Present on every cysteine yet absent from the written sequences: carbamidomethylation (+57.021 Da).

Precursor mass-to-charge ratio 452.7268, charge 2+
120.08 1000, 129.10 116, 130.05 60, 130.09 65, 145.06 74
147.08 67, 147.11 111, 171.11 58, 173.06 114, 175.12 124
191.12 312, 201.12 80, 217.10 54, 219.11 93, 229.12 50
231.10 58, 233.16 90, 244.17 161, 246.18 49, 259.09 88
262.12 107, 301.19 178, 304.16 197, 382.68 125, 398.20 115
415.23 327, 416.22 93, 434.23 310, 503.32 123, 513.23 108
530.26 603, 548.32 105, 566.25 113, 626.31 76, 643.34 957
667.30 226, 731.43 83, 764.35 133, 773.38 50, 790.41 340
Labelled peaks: 147.11 (y1), 244.17 (y2), 301.19 (y3), 415.23 (y4), 530.26 (y5), 643.34 (y6), 790.41 (y7), 262.12 (b2), 129.10 (y1-H2O), 130.09 (y1-NH3), 398.20 (y4-NH3), 513.23 (y5-NH3), 626.31 (y6-NH3), 773.38 (y7-NH3), 201.12 (internal LD-CO), 229.12 (internal LD), 120.08 (imm. F)
Rank 1: (+43.01)-AFLDNGPK (prob. 0.99)
PTMs: carbamylation on the N-terminus
Calculated monoisotopic mass: 903.4450 Da
Error: -6.6 ppm
Explained intensity: 62%
Bond coverage: 7 of 7
From protein: Eukaryotic translation initiation factor 4 gamma 2 (EIF4G2, P78344)
Protein positions: 314-321
Species: Homo sapiens
Residues the ladder does not order: none

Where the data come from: Material from Homo sapiens was analysed. The sample: run type: fraction series; strain: HEK293; material: cells; dose: 250 µg peptide; fraction: 01. Proteolysis was carried out with trypsin. The fragmentation method was HCD.